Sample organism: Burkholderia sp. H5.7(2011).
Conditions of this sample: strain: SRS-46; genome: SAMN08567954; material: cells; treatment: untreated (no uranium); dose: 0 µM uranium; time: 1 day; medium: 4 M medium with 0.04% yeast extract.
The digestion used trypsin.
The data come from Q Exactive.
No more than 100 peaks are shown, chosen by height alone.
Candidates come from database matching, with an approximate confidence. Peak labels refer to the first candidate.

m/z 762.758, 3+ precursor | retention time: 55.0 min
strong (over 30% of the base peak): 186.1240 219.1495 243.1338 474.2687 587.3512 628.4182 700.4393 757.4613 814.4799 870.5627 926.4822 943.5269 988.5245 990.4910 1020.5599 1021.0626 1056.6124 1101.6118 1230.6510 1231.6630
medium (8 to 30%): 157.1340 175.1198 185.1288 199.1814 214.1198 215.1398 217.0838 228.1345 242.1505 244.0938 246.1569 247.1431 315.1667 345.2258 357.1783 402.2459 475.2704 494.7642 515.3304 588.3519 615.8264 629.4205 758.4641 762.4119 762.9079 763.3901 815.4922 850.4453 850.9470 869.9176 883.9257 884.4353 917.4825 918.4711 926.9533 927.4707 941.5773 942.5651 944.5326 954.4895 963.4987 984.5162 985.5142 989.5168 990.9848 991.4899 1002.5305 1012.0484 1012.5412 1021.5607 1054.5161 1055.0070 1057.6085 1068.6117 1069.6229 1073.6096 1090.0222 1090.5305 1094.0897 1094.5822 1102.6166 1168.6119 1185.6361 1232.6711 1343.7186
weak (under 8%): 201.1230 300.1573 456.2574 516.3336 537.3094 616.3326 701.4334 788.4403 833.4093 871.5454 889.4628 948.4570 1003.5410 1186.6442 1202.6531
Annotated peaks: int AL-28 (157.1340), y1 (175.1198), int AL (185.1288), int LE-28 (215.1398), a2 (219.1495), int NL (228.1345), int LE (243.1338), int EN (244.0938), y2 (246.1569), b2 (247.1431), int VEA (300.1573), y3 (345.2258), int LEN (357.1783), y4-18 (456.2574), y4 (474.2687), y4 iso1 (475.2704), b9^2 (494.7642), y5 (587.3512), y5 iso1 (588.3519), b11^2 (615.8264), b11^2 iso1 (616.3326), y6 (700.4393), b7 (788.4403), y7 (814.4799), b15^2 (850.4453), b15^2 iso1 (850.9470), b8 (917.4825), y8-17 (926.4822), y8 (943.5269), y8 iso1 (944.5326), b9 (988.5245), b18-18^2 (1012.0484), b18-18^2 iso1 (1012.5412), y18^2 (1020.5599), y18^2 iso1 (1021.0626), y18^2 iso2 (1021.5607), y9 (1056.6124), y9 iso1 (1057.6085), a10 (1073.6096), y19^2 (1094.0897), y19^2 iso1 (1094.5822), b10 (1101.6118), b10 iso1 (1102.6166), y10-17 (1168.6119), y10 (1185.6361), y10 iso1 (1186.6442), a11 (1202.6531), b11 (1230.6510), b11 iso1 (1231.6630), b11 iso2 (1232.6711), b12 (1343.7186)
Call: VFNTARVEALELENLIEVAR
Confidence: 99%
Modified residues: none
Chemical formula: C101H168N28O32
Theoretical neutral mass: 2285.2379 Da
Matched intensity: 62%
Bond coverage: 15 of 19
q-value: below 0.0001
Residues the ladder does not order: N3-V7